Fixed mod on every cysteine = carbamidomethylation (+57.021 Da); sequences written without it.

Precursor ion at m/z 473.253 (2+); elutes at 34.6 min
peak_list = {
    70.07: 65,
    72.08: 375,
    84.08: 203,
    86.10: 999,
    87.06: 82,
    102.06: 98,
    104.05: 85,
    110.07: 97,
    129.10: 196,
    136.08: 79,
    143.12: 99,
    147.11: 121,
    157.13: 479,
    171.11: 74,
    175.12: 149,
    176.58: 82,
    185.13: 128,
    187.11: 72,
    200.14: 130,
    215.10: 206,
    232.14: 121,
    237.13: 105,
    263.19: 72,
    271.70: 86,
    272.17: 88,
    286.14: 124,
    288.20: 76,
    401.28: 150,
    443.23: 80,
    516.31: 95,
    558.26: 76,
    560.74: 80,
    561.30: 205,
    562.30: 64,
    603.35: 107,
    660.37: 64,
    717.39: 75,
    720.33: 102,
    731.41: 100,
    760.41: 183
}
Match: VDAVTLDGR, probability 0.99
Mods: none; Chemical formula: C39H68N12O15; Calculated mass: 944.4927 Da; Protein match: Glucose-methanol-choline oxidoreductase N-terminal domain-containing protein (A0A7M7IUA2); Organism: Nasonia vitripennis; Residues whose order the peaks leave open: V1-D2, T5-D7
Ion assignments: {"y1": 175.12, "y2": 232.14, "y5": 561.30, "y6": 660.37, "y7": 731.41, "b2": 215.10, "b3": 286.14, "a2": 187.11, "internal AV-28": 143.12, "internal AV": 171.11, "imm(V)": 72.08, "imm(L/I)": 86.10}
Likely also present: KKLSIENSDLLR/3 at m/z 472.61, with y2 288.20, y3 401.28, y4 516.31, y5 603.35, y6 717.39

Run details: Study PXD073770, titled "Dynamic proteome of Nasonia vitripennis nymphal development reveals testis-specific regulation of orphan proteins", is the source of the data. The biological material was derived from Nasonia vitripennis. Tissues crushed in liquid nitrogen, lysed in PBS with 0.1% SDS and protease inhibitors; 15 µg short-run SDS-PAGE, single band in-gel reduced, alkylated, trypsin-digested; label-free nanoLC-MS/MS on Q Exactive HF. For digestion, trypsin was used. Instrument = Q Exactive HF.